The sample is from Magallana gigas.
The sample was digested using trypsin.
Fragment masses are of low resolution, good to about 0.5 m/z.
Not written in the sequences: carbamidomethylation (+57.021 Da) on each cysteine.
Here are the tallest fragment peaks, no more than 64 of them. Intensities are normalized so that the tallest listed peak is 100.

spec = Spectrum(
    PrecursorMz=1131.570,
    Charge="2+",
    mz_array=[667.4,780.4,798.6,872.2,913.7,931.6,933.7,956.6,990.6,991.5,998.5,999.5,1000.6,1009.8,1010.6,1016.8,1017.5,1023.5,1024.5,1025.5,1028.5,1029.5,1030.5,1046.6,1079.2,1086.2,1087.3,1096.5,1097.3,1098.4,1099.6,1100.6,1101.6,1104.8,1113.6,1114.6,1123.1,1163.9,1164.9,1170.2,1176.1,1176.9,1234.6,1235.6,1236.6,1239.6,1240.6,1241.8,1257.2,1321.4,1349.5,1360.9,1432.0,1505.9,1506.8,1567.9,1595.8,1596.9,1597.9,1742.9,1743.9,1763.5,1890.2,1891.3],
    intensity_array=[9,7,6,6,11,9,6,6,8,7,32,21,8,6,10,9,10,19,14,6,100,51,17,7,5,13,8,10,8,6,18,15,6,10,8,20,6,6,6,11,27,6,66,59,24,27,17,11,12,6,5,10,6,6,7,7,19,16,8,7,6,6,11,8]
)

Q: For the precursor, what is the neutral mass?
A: 2261.125 Da = 2 × (m/z − 1.00728).

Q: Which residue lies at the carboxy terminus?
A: K, that is, lysine.

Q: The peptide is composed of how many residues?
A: 19 residues in total.

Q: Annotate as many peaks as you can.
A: 1028.5 [b9], 1234.6 [y10], 1235.6 [y10 isotope], 1029.5 [b9 isotope], 1239.6 [b11], 1595.8 [b14], 1023.5 [y8], 1240.6 [b11 isotope], 1596.9 [b14 isotope], 1024.5 [y8 isotope], 913.7 [b8], 1010.6 [b9-H2O], 667.4 [y5], 1506.8 [y12 isotope], 1567.9 [a14], 1742.9 [b15], 1046.6 [y17^2], 1505.9 [y12], 1743.9 [b15 isotope], 798.6 [b14^2], 933.7 [y15^2], 1349.5 [y11]

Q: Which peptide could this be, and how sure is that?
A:
1. GLLLSCIRDPNPCVFFEPK (confidence 0.99)

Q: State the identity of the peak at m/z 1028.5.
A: Assignment for m/z 1028.5: b9, i.e. the first 9 residues (GLLLSCIRD), charge 1+.

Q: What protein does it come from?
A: 2-oxoisovalerate dehydrogenase subunit beta, mitochondrial (CGI_10011089, K1QL54), residues 206 to 224 (shared; other genes: 2).

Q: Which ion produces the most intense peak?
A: The peak at m/z 1028.5 comes from b9, that is, the first 9 residues (GLLLSCIRD), charge 1+.